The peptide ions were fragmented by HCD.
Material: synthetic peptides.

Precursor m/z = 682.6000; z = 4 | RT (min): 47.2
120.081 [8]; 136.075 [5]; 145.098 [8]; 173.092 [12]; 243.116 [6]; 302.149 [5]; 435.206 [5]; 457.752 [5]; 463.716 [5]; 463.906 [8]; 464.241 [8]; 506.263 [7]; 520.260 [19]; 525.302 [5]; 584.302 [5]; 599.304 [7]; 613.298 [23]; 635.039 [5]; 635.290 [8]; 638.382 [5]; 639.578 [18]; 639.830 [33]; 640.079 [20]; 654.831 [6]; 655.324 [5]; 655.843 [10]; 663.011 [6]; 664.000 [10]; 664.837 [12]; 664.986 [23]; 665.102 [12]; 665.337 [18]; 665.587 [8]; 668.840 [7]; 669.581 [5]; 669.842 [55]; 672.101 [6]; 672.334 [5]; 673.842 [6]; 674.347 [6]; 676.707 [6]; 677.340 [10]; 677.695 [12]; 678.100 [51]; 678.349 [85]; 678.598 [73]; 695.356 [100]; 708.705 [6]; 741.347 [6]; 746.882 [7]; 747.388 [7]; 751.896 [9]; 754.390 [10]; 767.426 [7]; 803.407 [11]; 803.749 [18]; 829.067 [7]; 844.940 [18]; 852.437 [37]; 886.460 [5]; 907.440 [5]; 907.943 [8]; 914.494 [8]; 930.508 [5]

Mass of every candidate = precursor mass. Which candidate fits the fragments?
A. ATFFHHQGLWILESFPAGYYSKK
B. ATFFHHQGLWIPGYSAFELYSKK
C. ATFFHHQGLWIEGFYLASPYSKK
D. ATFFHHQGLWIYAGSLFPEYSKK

It is B, ATFFHHQGLWIPGYSAFELYSKK. How many b and y ions match? 18 for A, 23 for B, 17 for C and 17 for D.

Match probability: 0.99
Ions assigned: y12^2+ = 695.356; precursor-NH3^4+ = 678.349; precursor-NH3^4+ M+1 = 678.598; b11^2+ = 669.842; precursor-H2O^4+ = 678.100; y21^3+ = 852.437; y21^4+ M+1 = 639.830; b10^2+ = 613.298; y21^4+ M+2 = 640.079; b9^2+ = 520.260; y14^2+ = 844.940; y20^3+ M+1 = 803.749; y21^4+ = 639.578; y22^4+ = 664.837; b2 = 173.092; y20^3+ = 803.407; y19^3+ = 754.390; y13^2+ = 751.896; a2 = 145.098; b16^2+ M+1 = 907.943; y12^3+ M+1 = 464.241; imm F = 120.081; y12^3+ = 463.906; y7 = 914.494; y6 = 767.426; b13^2+ M+1 = 747.388; b13^2+ = 746.882; y18^3+ = 708.705; y17^3+ = 663.011; b6 = 741.347; y4 = 525.302; b8^2+ = 463.716; b7^2+ = 435.206; imm Y = 136.075; b16^2+ = 907.440; y7^2+ = 457.752; b3-H2O = 302.149; y5 = 638.382